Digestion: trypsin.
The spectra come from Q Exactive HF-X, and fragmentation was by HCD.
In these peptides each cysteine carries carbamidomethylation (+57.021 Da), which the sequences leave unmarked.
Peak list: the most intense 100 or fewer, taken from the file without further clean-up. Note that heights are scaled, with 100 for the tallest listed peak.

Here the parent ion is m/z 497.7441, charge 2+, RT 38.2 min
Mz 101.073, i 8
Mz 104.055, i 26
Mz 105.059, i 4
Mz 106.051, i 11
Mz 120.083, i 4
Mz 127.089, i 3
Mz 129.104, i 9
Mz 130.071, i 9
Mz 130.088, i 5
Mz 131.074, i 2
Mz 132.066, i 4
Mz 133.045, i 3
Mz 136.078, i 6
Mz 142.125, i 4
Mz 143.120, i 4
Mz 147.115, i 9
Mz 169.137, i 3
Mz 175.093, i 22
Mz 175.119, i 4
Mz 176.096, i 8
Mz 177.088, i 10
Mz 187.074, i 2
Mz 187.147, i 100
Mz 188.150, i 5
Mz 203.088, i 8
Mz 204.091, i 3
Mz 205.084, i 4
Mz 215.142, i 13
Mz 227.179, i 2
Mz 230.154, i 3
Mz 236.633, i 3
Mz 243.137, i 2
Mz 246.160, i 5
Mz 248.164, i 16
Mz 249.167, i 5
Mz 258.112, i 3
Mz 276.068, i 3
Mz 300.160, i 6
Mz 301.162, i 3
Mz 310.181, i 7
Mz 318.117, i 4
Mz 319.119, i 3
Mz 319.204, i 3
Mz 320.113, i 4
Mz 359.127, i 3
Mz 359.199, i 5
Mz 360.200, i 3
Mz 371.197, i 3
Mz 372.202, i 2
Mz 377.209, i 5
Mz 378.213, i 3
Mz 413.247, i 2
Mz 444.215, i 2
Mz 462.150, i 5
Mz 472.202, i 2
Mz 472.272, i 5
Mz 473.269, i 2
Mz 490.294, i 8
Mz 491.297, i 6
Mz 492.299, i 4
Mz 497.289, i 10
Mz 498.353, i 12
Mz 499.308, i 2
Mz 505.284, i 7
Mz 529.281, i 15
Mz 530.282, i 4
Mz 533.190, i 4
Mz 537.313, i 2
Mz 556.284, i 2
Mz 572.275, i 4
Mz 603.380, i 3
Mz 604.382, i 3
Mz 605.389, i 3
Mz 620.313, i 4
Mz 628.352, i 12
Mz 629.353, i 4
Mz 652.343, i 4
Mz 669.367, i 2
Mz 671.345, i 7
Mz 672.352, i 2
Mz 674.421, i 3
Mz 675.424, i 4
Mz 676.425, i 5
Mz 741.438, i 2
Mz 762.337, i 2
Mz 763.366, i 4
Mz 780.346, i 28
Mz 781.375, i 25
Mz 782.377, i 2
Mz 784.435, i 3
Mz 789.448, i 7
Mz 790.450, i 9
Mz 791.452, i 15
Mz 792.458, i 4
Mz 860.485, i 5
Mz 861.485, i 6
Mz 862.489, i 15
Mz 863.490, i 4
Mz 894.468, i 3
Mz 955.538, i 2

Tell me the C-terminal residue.
Lysine (K)

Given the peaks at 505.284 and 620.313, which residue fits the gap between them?
That is a gap of 115.029, so it matches aspartate (D) (residue mass 115.027).

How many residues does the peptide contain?
It contains 8 residues.

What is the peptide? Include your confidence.
TICDWATK, probability 99%

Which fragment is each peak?
129.104 -> y1-H2O, 130.088 -> y1-NH3, 133.045 -> immonium C(cam), 147.115 -> y1, 187.147 -> a2, 188.150 -> a2 isotope, 215.142 -> b2, 230.154 -> y2-H2O, 248.164 -> y2, 249.167 -> y2 isotope, 319.204 -> y3, 462.150 -> int(CDW), 505.284 -> y4, 533.190 -> int(CDWA), 620.313 -> y5, 762.337 -> y6-H2O, 780.346 -> y6
Likely interfering peptide: MADAIIETK (2+, m/z 496.27): 203.088 -> b2, 318.117 -> b3, 377.209 -> y3, 490.294 -> y4, 603.380 -> y5, 674.421 -> y6, 789.448 -> y7, 860.485 -> y8